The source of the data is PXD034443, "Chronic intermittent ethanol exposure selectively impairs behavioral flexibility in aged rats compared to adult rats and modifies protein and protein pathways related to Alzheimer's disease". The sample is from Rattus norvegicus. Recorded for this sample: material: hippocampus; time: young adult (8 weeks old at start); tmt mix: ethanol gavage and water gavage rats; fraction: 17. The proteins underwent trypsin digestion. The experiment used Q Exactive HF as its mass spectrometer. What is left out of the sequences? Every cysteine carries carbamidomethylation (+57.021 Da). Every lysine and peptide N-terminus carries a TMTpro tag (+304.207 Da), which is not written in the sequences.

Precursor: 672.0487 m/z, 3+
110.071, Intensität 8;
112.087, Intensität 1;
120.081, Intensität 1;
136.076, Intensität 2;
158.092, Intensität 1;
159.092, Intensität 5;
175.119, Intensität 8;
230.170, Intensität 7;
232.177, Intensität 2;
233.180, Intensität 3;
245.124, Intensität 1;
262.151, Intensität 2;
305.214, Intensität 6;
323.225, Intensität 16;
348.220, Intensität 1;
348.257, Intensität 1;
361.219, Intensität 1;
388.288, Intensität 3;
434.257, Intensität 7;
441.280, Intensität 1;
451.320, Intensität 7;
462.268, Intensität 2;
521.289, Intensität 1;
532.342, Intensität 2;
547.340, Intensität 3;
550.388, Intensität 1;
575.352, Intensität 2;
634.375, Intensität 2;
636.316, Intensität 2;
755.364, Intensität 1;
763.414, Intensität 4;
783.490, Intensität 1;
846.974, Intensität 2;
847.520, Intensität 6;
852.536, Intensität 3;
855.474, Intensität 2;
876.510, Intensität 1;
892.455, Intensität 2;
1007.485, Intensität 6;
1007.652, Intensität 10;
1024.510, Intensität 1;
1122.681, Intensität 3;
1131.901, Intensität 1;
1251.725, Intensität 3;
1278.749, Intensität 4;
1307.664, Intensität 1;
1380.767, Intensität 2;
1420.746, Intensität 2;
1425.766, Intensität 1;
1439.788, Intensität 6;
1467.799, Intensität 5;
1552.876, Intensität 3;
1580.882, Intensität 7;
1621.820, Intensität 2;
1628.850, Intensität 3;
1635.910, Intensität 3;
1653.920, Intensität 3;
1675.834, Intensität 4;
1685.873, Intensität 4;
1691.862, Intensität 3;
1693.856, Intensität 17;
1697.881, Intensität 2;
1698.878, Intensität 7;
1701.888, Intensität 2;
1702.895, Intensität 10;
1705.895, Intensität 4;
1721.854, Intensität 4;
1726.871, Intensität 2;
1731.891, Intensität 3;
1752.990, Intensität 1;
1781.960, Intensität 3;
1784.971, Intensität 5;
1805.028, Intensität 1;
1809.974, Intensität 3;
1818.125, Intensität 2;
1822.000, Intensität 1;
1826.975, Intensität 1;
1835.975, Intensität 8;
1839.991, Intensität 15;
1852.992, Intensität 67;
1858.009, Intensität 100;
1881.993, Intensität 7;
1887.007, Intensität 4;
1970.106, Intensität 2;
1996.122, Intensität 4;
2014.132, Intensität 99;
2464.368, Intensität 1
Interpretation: ELSEEDKLTVSR, 99%
Monoisotopic mass: 2013.1239 Da
Precursor mass error: +0.2 ppm
Bond coverage: 11 of 11
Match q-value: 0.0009
Measured neutral mass: 2013.124 Da
Specificity: one end was not made by the enzyme
Order not fixed by the main ion series: none
What each peak is: R-NH3 immonium = 112.09 | y1-NH3 = 158.09 | y1 = 175.12 | y2-NH3 = 245.12 | y2 = 262.15 | whole tag = 305.21 | y3 = 361.22 | b1 = 434.26 | y4 = 462.27 | b2 = 547.34 | y5 = 575.35 | b3 = 634.38 | b4 = 763.41 | b5 = 892.46 | b6 = 1007.49 | y6 = 1007.65 | y7 = 1122.68 | y8 = 1251.73 | y9 = 1380.77 | b7 = 1439.79 | y10 = 1467.80 | b8 = 1552.88 | y11 = 1580.88 | b9-H2O = 1635.91 | b9 = 1653.92 | b10 = 1752.99 | b11-H2O = 1822.00 | p = 2014.13